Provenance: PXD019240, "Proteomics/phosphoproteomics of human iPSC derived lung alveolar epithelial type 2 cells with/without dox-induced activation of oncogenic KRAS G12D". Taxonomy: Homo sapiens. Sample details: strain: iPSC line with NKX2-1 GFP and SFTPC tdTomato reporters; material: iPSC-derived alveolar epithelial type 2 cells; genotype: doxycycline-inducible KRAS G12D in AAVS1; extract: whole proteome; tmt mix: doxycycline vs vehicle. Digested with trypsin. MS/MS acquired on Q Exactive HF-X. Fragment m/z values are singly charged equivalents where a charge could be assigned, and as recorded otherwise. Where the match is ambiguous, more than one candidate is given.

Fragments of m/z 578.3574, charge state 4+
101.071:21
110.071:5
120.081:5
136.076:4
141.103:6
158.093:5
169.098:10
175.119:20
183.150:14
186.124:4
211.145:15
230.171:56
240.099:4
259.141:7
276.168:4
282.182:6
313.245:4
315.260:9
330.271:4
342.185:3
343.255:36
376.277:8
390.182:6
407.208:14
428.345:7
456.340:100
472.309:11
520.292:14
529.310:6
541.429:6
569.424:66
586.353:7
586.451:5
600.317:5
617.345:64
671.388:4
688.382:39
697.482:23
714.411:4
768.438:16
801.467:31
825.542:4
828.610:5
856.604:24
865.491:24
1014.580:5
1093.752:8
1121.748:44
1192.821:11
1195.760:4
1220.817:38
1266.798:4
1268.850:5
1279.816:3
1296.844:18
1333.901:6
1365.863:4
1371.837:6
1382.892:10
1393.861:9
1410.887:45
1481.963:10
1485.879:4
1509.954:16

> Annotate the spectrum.
175.12,y1+ +R
276.17,y2+ +T
407.21,y3+ +M
520.29,y4+ +L
617.35,y5+ +P
688.38,y6+ +A
801.47,y7+ +I
1014.58,y9+ +NV
1371.84,y10+ +K[TMT6plex]
1485.88,y11+ +N
343.26,b1+ +[TMT6plex]-L
456.34,b2+ +L
569.42,b3+ +I
697.48,b4+ +Q
825.54,b5+ +Q
1296.84,b7+ +NK[TMT6plex]
1410.89,b8+ +N
1509.95,b9+ +V
158.09,y1-NH3+
259.14,y2-NH3+
390.18,y3-NH3+
600.32,y5-NH3+
1279.82,b7-NH3+
1393.86,b8-NH3+
315.26,a1+
428.35,a2+
541.43,a3+
1268.85,a7+
1382.89,a8+
1481.96,a9+
141.10,int AP-CO
169.10,int AP
183.15,int PL-CO
211.15,int PL
282.18,int IAP
342.19,int PLM
472.31,int NK[TMT6plex]
586.35,int NK[TMT6plex]N
714.41,int QNK[TMT6plex]N
101.07,imm. Q
230.17,whole tag

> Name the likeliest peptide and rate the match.
[TMT6plex]-LLIQQNK[TMT6plex]NVIAPLMTR - near certain, 99%

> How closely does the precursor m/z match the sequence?
The theoretical m/z is 578.3578, which gives an error of -0.8 ppm.

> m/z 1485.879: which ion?
That's y11+ at m/z 1485.879, in other words the last 11 residues (NKNVIAPLMTR), charge 1+.